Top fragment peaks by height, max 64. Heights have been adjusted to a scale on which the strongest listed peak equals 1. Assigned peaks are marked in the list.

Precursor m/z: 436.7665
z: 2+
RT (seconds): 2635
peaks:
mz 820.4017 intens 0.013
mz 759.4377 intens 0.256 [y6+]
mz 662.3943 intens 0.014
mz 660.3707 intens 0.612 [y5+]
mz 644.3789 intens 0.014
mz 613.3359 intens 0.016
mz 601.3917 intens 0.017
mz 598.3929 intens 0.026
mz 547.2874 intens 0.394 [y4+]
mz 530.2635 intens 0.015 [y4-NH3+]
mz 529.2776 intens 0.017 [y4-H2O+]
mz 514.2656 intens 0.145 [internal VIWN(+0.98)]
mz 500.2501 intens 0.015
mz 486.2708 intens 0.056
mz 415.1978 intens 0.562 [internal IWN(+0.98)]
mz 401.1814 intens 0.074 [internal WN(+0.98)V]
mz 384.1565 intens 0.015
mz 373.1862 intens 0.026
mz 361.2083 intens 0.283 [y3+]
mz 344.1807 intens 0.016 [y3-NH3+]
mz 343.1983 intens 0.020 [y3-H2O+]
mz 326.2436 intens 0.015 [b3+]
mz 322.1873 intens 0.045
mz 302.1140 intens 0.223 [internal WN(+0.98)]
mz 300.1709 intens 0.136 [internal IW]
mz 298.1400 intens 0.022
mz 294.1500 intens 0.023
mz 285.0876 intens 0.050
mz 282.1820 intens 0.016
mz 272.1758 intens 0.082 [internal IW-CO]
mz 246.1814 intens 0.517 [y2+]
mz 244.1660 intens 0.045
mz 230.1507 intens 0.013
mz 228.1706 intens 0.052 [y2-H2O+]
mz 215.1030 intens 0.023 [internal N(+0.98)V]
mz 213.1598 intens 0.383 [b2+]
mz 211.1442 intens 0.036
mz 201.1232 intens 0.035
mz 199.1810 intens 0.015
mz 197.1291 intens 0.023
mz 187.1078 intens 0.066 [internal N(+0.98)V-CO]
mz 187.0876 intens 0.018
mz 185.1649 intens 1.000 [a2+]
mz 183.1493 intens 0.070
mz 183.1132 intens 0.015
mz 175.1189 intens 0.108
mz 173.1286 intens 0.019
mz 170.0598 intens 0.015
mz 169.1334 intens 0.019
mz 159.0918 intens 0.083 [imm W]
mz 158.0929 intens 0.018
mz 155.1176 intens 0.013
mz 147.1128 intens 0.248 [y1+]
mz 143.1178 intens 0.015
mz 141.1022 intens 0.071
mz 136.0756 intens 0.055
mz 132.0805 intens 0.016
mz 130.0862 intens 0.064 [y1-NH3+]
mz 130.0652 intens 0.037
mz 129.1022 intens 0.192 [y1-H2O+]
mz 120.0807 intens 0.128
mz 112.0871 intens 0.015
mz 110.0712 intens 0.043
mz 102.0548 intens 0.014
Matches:
1. LVIWN(+0.98)VK [0.99]
Modifications: deamidation on N5
Calculated monoisotopic mass: 871.5167 Da
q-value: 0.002

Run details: Protein cleavage by trypsin. The mass spectrometer was Orbitrap Fusion Lumos.